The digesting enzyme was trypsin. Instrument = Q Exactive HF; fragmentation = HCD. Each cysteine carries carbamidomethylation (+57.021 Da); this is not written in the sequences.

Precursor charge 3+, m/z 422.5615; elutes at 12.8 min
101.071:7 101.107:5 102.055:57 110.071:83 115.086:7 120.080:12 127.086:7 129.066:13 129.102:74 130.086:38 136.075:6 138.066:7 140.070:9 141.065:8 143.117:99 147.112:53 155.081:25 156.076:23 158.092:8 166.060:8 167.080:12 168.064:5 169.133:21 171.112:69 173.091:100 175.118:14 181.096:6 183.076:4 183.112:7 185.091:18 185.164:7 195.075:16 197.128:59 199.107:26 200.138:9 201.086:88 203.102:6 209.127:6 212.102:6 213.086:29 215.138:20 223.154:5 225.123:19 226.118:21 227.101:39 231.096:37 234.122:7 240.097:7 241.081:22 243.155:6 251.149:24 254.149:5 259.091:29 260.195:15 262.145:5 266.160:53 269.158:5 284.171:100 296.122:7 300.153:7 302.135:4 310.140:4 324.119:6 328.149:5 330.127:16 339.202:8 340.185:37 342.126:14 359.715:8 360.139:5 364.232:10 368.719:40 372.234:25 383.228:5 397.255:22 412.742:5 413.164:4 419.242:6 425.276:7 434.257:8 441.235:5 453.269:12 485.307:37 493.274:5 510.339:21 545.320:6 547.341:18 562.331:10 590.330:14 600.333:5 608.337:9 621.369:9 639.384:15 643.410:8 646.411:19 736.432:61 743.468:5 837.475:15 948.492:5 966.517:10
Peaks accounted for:
147.112	y(1)+
284.171	y(2)+
397.255	y(3)+
510.339	y(4)+
639.384	y(5)+
736.432	y(6)+
368.719	y(6)++
837.475	y(7)+
419.242	y(7)++
966.517	y(8)+
171.112	b(2)+
300.153	b(3)+
129.102	y(1)-H2O+
130.086	y(1)-NH3+
266.160	y(2)-H2O+
621.369	y(5)-H2O+
359.715	y(6)-H2O++
143.117	a(2)+
310.140	internal ETP-H2O
328.149	internal ETP
330.127	internal AEE
340.185	internal PEL
342.126	internal EET-H2O
360.139	internal EET
364.232	internal LIH
441.235	internal TPEL
453.269	internal PELI
493.274	internal ELIH
590.330	internal PELIH
101.107	imm K
102.055	imm E
110.071	imm H
Call: VAEETPELIHK, 0.99
Chemical formula: C56H92N14O19
Error: -2.9 ppm
Explained intensity: 48%
Bond coverage: 9 of 10